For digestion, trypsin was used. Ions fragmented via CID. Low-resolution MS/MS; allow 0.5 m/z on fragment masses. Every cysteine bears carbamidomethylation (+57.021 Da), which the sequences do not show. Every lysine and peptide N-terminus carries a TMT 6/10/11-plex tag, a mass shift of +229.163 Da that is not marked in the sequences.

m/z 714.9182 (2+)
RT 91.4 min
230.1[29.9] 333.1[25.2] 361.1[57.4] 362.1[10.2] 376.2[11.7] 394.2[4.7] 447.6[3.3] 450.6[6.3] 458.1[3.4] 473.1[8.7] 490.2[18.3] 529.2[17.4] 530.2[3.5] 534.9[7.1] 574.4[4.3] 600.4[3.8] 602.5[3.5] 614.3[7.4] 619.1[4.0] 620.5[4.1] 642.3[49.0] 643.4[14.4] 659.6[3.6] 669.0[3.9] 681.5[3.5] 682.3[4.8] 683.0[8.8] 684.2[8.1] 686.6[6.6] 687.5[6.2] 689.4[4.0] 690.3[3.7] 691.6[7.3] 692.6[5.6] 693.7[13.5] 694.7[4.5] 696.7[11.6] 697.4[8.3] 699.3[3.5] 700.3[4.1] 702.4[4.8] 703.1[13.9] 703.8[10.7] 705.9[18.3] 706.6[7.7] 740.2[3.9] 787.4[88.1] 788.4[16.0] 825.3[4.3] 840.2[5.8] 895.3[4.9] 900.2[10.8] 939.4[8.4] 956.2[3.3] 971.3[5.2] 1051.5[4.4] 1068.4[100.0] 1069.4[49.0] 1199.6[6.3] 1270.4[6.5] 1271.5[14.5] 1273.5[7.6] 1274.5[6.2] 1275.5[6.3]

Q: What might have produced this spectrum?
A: MPALPAENK
Probability correct: 0.99

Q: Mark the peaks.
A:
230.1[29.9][unassigned] 333.1[25.2][a1+] 361.1[57.4][b1+] 362.1[10.2][b1+ M+1] 376.2[11.7][y1+] 394.2[4.7][y5++] 447.6[3.3][unassigned] 450.6[6.3][unassigned] 458.1[3.4][b2+] 473.1[8.7][unassigned] 490.2[18.3][y2+] 529.2[17.4][b3+] 530.2[3.5][b3+ M+1] 534.9[7.1][y8++] 574.4[4.3][unassigned] 600.4[3.8][unassigned] 602.5[3.5][unassigned] 614.3[7.4][a4+] 619.1[4.0][y3+] 620.5[4.1][unassigned] 642.3[49.0][b4+] 643.4[14.4][b4+ M+1] 659.6[3.6][unassigned] 669.0[3.9][unassigned] 681.5[3.5][unassigned] 682.3[4.8][unassigned] 683.0[8.8][unassigned] 684.2[8.1][unassigned] 686.6[6.6][unassigned] 687.5[6.2][unassigned] 689.4[4.0][unassigned] 690.3[3.7][unassigned] 691.6[7.3][unassigned] 692.6[5.6][unassigned] 693.7[13.5][unassigned] 694.7[4.5][unassigned] 696.7[11.6][unassigned] 697.4[8.3][unassigned] 699.3[3.5][unassigned] 700.3[4.1][unassigned] 702.4[4.8][unassigned] 703.1[13.9][unassigned] 703.8[10.7][unassigned] 705.9[18.3][precursor-H2O++] 706.6[7.7][unassigned] 740.2[3.9][unassigned] 787.4[88.1][y5+] 788.4[16.0][y5+ M+1] 825.3[4.3][unassigned] 840.2[5.8][unassigned] 895.3[4.9][unassigned] 900.2[10.8][unassigned] 939.4[8.4][b7+] 956.2[3.3][unassigned] 971.3[5.2][unassigned] 1051.5[4.4][y8-NH3+] 1068.4[100.0][y8+] 1069.4[49.0][y8+ M+1] 1199.6[6.3][unassigned] 1270.4[6.5][unassigned] 1271.5[14.5][unassigned] 1273.5[7.6][unassigned] 1274.5[6.2][unassigned] 1275.5[6.3][unassigned]

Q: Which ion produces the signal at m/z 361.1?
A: The ion b1+ gives the peak at m/z 361.1; it corresponds to the first residue (M), charge 1+.

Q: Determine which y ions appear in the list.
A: y1, y2, y3, y5 and y8.

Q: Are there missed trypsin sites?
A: No site was missed.